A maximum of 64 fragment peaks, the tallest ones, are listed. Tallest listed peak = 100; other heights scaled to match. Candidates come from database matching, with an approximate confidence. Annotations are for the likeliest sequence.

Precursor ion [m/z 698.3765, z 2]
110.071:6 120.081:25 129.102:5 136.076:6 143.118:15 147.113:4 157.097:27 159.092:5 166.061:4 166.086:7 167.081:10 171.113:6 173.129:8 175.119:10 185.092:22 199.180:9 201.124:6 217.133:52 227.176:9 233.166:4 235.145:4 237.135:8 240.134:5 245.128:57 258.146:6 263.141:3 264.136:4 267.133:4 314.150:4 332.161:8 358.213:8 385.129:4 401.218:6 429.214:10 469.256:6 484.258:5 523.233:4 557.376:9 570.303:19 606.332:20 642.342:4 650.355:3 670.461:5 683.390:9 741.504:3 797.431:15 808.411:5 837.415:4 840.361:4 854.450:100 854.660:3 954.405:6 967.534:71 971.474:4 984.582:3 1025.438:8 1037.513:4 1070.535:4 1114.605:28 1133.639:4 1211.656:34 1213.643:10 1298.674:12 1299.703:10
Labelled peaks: 175.119 y1+; 469.256 y3+; 570.303 y4+; 683.390 y5+; 797.431 y6+; 854.450 y7+; 967.534 y8+; 1114.605 y9+; 1211.656 y10+; 606.332 y10++; 185.092 b2+; 429.214 b4+; 167.081 b2-H2O+; 264.136 b3-H2O+; 157.097 a2+; 401.218 a4+; 143.118 int. IG-CO; 171.113 int. IG; 217.133 int. PF-CO; 245.128 int. PF; 314.150 int. SPF-H2O; 332.161 int. SPF; 358.213 int. PFI; 120.081 F immonium
Sequence: PSPFIGNLTFFR
Reliability: 0.99
Modified residues: none
Molecular formula: C68H98N16O16
Calculated mass: 1394.7347 Da
Error: +2.7 ppm
Matched intensity: 72%
Taxon: Homo sapiens
Observed mass: 1394.738 Da
Residues whose order the peaks leave open: P1-S2

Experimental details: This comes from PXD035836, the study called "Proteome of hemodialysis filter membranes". The sample under study is from Homo sapiens. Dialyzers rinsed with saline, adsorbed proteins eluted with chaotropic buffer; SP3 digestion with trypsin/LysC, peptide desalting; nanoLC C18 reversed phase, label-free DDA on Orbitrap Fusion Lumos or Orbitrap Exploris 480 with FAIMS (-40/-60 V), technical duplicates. Recorded for this sample: material: hemodialysis membrane eluate; clinical group: end stage renal disease; treatment: hemodialysis; extract: chaotropic buffer elution; time: day 9; method: Orbitrap Exploris 480 with FAIMS. enzyme=trypsin. The fragments were produced by HCD.